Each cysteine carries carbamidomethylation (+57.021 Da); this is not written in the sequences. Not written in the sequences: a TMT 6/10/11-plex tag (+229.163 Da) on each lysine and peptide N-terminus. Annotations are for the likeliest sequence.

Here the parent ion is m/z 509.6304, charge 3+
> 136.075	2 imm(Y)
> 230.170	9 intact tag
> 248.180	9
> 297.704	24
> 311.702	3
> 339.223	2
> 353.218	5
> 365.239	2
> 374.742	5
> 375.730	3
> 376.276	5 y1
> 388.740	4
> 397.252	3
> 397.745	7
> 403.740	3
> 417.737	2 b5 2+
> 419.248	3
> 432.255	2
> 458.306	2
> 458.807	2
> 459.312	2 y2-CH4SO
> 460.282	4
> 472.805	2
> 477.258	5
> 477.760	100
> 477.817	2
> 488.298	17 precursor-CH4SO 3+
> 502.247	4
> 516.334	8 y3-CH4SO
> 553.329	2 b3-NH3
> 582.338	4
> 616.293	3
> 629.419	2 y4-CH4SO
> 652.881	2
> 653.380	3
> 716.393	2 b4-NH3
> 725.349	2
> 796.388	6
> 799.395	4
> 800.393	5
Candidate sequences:
1. RPSYTLGM[Oxidation]K	0.90
Modified residues: oxidation on M8
Formula: C62[13C]8H117N15[15N]2O18S
Calculated mass: 1525.8692 Da
Mass error: +0.1 ppm
Backbone bonds with an ion: 2 of 8
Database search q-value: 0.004
Neutral mass: 1525.869 Da
Order taken from the database: R1-T5, L6-M8

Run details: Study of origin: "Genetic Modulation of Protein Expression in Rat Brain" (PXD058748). The specimen is from Rattus norvegicus. Experimental condition: material: whole brain. Proteins were digested with trypsin. Instrument used: Orbitrap Fusion. Fragmentation used: HCD.